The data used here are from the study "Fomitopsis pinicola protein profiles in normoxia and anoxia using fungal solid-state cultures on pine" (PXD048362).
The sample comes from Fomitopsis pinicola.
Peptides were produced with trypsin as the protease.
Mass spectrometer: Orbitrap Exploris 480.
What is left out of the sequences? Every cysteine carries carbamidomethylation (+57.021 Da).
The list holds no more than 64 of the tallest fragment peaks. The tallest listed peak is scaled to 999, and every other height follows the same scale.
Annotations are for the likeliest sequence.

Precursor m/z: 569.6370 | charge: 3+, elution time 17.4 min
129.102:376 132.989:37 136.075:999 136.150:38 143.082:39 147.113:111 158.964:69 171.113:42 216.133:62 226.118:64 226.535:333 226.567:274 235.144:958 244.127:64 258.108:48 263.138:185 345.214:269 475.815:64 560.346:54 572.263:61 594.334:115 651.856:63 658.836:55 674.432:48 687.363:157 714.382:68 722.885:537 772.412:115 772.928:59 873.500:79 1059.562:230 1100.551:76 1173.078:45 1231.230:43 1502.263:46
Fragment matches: imm. Y = 136.075, a2 = 235.144, y14 2+ = 722.885, y1-H2O = 129.102, y3 = 345.214, y10 = 1059.562, b2 = 263.138, y13 2+ = 687.363, y11 2+ = 594.334, y15 2+ = 772.412, y1 = 147.113, y8 = 873.500, y14-NH3 2+ = 714.382, int(DK) = 244.127, y12 2+ = 651.856, int(SK) = 216.133, y5 = 560.346, int(AAD) = 258.108, int(VA) = 171.113, int(AA) = 143.082
Proposed sequence: YVAADKGEAELSKPTK
Certainty: 99%
Mods: none; Calculated mass: 1705.8887 Da; Error: +0.3 ppm; Cleavages seen: 10 of 15; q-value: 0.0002; Protein match: phosphoglucomutase (alpha-D-glucose-1,6-bisphosphate-dependent) (FOMPIDRAFT_1022996, S8EFE5); Protein positions: 522-537; Order taken from the database: G7-E8, A9-L11, S12-K13, P14-T15